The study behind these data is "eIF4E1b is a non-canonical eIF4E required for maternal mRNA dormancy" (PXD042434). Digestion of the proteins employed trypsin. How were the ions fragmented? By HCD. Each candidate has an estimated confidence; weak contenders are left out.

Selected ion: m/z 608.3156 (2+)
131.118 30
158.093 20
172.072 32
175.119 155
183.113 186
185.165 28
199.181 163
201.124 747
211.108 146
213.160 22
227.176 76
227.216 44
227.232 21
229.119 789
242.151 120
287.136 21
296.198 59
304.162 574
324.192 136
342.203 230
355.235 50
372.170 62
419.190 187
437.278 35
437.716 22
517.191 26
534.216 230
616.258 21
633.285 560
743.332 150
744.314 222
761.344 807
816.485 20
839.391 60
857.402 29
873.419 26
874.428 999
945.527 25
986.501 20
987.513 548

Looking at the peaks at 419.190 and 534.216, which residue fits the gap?
The step is 115.026; aspartate (D) has residue mass 115.027 and matches it.

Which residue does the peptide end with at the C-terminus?
R, arginine.

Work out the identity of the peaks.
175.119: y1 +R, 304.162: y2 +E, 419.190: y3 +D, 534.216: y4 +D, 633.285: y5 +V, 761.344: y6 +Q, 874.428: y7 +L, 437.716: y7++, 987.513: y8 +I, 229.119: b2 +EV, 342.203: b3 +I, 158.093: y1-NH3, 287.136: y2-NH3, 517.191: y4-NH3, 616.258: y5-NH3, 743.332: y6-H2O, 744.314: y6-NH3, 372.170: y6-H2O++, 857.402: y7-NH3, 211.108: b2-H2O, 324.192: b3-H2O, 437.278: b4-H2O, 201.124: a2, 185.165: internal VI-CO, 199.181: internal IL-CO, 213.160: internal VI, 227.176: internal IL, 242.151: internal LQ, 355.235: internal ILQ

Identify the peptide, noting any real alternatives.
EVILQVDDER
Probability correct: 0.99

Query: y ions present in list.
y1, y2, y3, y4, y5, y6, y7 and y8.

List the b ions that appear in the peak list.
b2 and b3.